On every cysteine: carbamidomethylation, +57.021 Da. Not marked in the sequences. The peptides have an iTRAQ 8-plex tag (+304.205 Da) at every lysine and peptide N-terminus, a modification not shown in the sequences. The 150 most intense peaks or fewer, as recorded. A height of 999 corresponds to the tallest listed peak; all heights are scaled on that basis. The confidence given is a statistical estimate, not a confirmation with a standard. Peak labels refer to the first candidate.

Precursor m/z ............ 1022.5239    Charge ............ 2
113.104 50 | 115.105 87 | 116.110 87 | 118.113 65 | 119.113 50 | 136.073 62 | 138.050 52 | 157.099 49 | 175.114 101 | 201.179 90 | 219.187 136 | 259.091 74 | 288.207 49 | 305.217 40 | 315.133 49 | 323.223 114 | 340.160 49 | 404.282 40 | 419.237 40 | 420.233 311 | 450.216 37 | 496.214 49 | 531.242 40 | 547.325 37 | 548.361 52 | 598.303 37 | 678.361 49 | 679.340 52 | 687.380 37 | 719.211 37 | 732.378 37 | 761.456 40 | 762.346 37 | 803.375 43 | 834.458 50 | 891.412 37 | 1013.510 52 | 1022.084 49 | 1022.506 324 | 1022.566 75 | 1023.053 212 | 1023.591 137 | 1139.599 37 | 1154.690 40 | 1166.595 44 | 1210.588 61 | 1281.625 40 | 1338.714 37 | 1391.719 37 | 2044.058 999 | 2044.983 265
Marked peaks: [(288.207, "y2 +IR"), (678.361, "y5 +FNE"), (1210.588, "y10"), (1281.625, "y11 +A"), (420.233, "b1 +N(+0.98)"), (834.458, "b5"), (1166.595, "b8 +AFN"), (1013.510, "parent-H2O^2+"), (113.104, "tag reporter"), (115.105, "tag reporter"), (116.110, "tag reporter"), (118.113, "tag reporter"), (119.113, "tag reporter")]
Best candidate: N(+0.98)TLEAAFNAEFNEIR 80%; else none of these 20%
Measured neutral mass: 2043.033 Da

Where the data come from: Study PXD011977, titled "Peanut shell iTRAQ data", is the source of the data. Sample source (organism): Arachis hypogaea. The sample: run type: fraction series; material: shell; extract: high-pH reversed-phase peptide fraction; itraq channels: mixed treatment conditions. Peptides were generated by digestion with trypsin. MS/MS acquired on TripleTOF 5600.